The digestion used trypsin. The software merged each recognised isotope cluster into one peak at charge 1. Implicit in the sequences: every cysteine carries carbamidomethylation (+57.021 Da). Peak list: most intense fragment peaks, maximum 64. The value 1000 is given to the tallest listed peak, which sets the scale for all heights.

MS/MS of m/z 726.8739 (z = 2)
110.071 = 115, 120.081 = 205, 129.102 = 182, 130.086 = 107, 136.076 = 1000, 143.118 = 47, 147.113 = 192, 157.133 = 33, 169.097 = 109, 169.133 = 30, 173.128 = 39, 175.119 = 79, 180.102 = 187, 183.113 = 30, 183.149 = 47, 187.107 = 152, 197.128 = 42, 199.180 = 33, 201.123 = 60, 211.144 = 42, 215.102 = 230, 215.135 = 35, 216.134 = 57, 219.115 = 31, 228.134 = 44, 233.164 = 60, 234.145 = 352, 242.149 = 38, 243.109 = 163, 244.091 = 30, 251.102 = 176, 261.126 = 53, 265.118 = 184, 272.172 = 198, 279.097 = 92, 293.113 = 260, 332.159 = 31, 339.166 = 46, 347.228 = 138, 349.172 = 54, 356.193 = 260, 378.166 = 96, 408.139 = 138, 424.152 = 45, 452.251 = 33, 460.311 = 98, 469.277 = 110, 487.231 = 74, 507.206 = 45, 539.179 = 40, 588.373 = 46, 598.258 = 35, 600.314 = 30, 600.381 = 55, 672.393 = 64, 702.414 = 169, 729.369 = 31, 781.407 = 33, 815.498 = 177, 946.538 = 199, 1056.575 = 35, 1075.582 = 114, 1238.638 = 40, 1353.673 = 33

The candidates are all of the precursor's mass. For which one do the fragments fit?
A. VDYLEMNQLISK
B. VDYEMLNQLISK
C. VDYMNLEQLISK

VDYEMLNQLISK, option B.

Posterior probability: 99%
Fragment ions: y1-H2O 129.10, y1-NH3 130.09, immonium Y 136.08, y1 147.11, int. IS-CO 173.13, int. IS-H2O 183.11, a2 187.11, int. IS 201.12, b2 215.10, y2-H2O 216.13, int. LN 228.13, y2 234.15, int. QL 242.15, int. NQ 243.11, int. DY-CO 251.10, int. YE-CO 265.12, int. DY 279.10, int. YE 293.11, y3 347.23, int. LNQ 356.19, b3 378.17, int. DYE 408.14, int. YEM 424.15, y4 460.31, int. LNQL 469.28, int. MLNQ 487.23, b4 507.21, int. DYEM 539.18, y5 588.37, y6 702.41, y7 815.50, y8 946.54, y9 1075.58, y10 1238.64, y11 1353.67